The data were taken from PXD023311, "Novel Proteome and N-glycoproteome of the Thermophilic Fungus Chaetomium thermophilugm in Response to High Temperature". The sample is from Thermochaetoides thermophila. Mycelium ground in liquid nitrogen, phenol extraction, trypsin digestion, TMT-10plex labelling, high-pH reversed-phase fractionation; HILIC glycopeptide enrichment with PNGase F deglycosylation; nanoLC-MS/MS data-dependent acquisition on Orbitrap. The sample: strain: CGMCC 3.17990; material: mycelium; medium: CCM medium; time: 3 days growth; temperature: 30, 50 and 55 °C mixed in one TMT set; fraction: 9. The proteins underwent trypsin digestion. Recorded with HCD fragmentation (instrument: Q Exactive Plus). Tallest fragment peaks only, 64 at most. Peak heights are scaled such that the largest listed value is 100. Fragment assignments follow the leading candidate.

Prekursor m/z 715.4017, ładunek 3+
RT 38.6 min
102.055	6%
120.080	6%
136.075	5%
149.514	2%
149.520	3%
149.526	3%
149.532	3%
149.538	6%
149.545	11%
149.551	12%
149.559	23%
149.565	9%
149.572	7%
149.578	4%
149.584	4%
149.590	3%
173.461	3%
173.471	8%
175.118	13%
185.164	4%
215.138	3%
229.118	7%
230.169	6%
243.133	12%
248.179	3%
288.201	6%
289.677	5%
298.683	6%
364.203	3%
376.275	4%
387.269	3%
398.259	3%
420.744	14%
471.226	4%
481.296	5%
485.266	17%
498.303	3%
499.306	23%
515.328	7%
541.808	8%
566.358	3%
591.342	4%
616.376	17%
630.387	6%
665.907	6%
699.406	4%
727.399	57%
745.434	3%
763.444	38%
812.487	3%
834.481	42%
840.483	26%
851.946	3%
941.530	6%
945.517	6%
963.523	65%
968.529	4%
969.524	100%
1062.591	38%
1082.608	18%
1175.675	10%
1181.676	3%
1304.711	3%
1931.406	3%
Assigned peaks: 175.118 [y1], 288.201 [y2], 387.269 [y3], 515.328 [y4], 616.376 [y5], 763.444 [y6], 834.481 [y7], 963.523 [y8], 1062.591 [y9], 1175.675 [y10], 1304.711 [y11], 398.259 [b2], 499.306 [b3], 727.399 [b5], 840.483 [b6], 969.524 [b7], 1082.608 [b8], 1181.676 [b9], 498.303 [y4-NH3], 745.434 [y6-H2O], 945.517 [y8-H2O], 481.296 [b3-H2O], 699.406 [a5], 812.487 [a6], 941.530 [a7], 215.138 [int. LE-CO], 229.118 [int. VE], 243.133 [int. LE], 471.226 [int. PMLE], 102.055 [immonium E], 120.080 [immonium F], 230.169 [cleaved tag]
Rank 1: [TMT6plex]-PATPMLEIVEAFTQVIR (confidence 99%)
PTMs: a TMT 6/10/11-plex tag on the N-terminus; Monoisotopic mass: 2143.1914 Da; Protein match: NADP-dependent oxidoreductase domain-containing protein (CTHT_0073980, G0SI00); Taxon: Chaetomium thermophilum; Precursor neutral mass: 2143.183 Da; Cleavage: one end was not made by the enzyme; Order not shown by the fragments: P1-A2, P4-M5